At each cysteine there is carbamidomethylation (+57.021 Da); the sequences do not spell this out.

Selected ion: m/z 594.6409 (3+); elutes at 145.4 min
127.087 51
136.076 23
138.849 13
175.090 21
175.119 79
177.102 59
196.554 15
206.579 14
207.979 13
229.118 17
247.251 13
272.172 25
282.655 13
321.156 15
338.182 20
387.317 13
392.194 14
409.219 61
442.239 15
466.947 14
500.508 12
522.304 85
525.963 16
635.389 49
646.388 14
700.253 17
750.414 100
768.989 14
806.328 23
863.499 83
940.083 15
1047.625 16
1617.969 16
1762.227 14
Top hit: GFGTDEQAIIDILAYR
Assignment confidence: 99%
Competing matches: none close
Modified residues: none; Elemental formula: C80H124N20O26; Intensity explained: 65%; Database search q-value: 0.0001; Source protein: Annexin (anxa13, A0A671X5Q3); Neutral mass: 1780.901 Da; Residues the ladder does not order: G1-Q7
Identified fragments: 136.08 immonium Y | 175.12 y(1) | 177.10 a(2) | 229.12 int(ID) | 321.16 y(2)-17 | 338.18 y(2) | 392.19 y(3)-17 | 409.22 y(3) | 522.30 y(4) | 635.39 y(5) | 750.41 y(6) | 806.33 b(8) | 863.50 y(7) | 1047.63 y(9)

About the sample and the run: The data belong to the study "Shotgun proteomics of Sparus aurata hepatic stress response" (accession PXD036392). Origin (species): Sparus aurata. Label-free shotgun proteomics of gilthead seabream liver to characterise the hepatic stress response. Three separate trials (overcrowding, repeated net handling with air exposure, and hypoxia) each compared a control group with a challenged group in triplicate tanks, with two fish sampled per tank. Recorded for this sample: material: liver; trial: net handling; time: 45 days. Digestion: trypsin. The mass spectrometer was Q Exactive.